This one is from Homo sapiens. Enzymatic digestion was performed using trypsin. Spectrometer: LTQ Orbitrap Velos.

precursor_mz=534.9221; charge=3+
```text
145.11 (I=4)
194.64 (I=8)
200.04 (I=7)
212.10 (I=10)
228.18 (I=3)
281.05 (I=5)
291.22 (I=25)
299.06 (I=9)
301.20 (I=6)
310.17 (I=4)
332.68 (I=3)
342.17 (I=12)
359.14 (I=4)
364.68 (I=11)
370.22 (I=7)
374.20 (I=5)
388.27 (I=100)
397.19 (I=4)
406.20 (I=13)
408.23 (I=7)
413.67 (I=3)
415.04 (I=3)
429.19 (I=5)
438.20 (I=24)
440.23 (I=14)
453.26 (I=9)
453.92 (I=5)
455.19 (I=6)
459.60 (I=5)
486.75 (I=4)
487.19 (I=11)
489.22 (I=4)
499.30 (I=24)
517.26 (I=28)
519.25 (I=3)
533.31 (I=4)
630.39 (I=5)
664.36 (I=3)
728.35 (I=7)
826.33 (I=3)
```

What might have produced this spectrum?
[iTRAQ4plex]-GVS[Phospho]M[Oxidation]PNM[Oxidation]LEPK[iTRAQ4plex]
Posterior probability: 0.99

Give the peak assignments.
- y1+, 291.22
- y2+, 388.27
- y2++, 194.64
- y4+, 630.39
- b2+, 301.20
- b6+, 826.33
- y3-H2O+, 499.30
- b3-H3PO4+, 370.22
- b4-H3PO4+, 517.26
- b6-H3PO4+, 728.35
- int(PN), 212.10
- int(M[Oxidation]PN), 359.14
- intact tag, 145.11

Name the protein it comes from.
Actin-binding LIM protein 1 (ABLIM1, O14639), residues 704 to 714.

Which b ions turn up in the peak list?
b2 and b6.